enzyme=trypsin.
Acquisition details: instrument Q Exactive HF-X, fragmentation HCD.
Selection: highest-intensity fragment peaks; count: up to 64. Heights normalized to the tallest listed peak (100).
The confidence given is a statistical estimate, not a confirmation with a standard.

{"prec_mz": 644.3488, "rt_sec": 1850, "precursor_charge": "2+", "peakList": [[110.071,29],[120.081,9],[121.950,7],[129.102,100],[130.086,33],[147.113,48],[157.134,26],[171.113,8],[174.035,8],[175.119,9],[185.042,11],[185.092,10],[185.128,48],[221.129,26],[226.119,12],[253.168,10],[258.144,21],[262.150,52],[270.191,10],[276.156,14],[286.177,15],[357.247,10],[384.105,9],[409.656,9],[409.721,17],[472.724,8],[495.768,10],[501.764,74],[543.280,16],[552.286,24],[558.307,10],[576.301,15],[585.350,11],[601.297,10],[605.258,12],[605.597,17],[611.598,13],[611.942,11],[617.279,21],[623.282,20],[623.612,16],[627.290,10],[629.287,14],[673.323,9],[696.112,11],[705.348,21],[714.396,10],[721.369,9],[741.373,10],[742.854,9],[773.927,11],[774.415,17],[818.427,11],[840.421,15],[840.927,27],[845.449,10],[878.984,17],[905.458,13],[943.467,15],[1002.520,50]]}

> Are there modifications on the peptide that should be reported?
No, none to report.

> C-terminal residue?
Arginine (R).

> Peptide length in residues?
Its length is 12 residues.

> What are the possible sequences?
ALTPSIEAKDSR
Confidence in the match: high, 99%

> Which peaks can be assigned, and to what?
* 157.134 = a2
* 175.119 = y1
* 185.128 = b2
* 262.150 = y2
* 286.177 = b3
* 409.721 = y7++
* 501.764 = y9++
* 543.280 = y10-H2O++
* 552.286 = y10++
* 558.307 = y5-H2O
* 576.301 = y5
* 705.348 = y6
* 818.427 = y7
* 905.458 = y8
* 1002.520 = y9

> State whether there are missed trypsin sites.
Uncut after K9; total 1.